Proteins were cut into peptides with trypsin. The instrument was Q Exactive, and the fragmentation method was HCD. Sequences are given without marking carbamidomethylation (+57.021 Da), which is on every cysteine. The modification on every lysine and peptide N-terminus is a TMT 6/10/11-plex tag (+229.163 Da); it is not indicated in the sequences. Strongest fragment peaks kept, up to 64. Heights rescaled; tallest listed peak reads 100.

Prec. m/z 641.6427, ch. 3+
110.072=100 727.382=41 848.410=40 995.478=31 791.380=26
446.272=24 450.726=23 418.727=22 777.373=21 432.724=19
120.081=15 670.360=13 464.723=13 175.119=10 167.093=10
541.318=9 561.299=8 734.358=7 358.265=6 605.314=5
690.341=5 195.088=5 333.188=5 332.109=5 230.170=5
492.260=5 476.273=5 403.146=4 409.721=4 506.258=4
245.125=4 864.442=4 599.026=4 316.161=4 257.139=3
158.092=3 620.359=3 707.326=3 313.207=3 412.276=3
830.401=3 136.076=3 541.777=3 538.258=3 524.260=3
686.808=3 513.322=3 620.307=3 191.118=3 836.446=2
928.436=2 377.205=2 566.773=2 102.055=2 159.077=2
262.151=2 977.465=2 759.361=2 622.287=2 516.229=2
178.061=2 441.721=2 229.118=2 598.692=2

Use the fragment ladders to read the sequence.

The precursor, m/z 641.6427 with charge state 3+, has neutral mass 1921.906 Da.

y ladder as read from the C-terminus, with water plus a proton (19.018) as the base:
y1 175.119: +156.101 = R
y2 262.151: +87.032 = S
y3 333.188: +71.037 = A
y4 446.272: +113.084 = L/I
y5 561.299: +115.027 = D
y6 690.341: +129.042 = E
y7 777.373: +87.032 = S
y8 848.410: +71.037 = A
y9 995.478: +147.068 = F
Remaining mass between the last y ion and MH+: 927.44 = unidentified residues

b-ion series, N-terminus onward, starting at 1.007 (a proton):
b1 377.205: +376.198 = M(+15.99) with the terminal +229.16
b2 476.273: +99.068 = V
b3 605.314: +129.041 = E
b4 734.358: +129.044 = E
b5 791.380: +57.022 = G
b6 928.436: +137.056 = H

The assignment is M(+15.99)VEEGHFASEDIASR, and calculation gives its mass as 1921.904 Da. The ladders do not distinguish L from I.

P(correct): 99%
Fragment annotation: {"110.072": "immonium H", "727.382": "b5-CH4SO+", "848.410": "y8+", "995.478": "y9+", "791.380": "b5+", "446.272": "y4+", "777.373": "y7+", "120.081": "immonium F", "670.360": "b4-CH4SO+", "464.723": "b6++", "175.119": "y1+", "167.093": "internal-GH-CO", "541.318": "b3-CH4SO+", "561.299": "y5+", "734.358": "b4+", "605.314": "b3+", "690.341": "y6+", "195.088": "internal-GH", "333.188": "y3+", "332.109": "internal-SED", "230.170": "whole tag", "476.273": "b2+", "403.146": "internal-ASED", "245.125": "y2-NH3+", "864.442": "b6-CH4SO+", "316.161": "y3-NH3+", "158.092": "y1-NH3+", "412.276": "b2-CH4SO+", "830.401": "y8-H2O+", "538.258": "b7++", "620.307": "prec-CH4SO+++", "928.436": "b6+", "377.205": "b1+", "566.773": "y10++", "102.055": "immonium E", "159.077": "internal-AS", "262.151": "y2+", "977.465": "y9-H2O+", "759.361": "y7-H2O+", "229.118": "internal-VE"}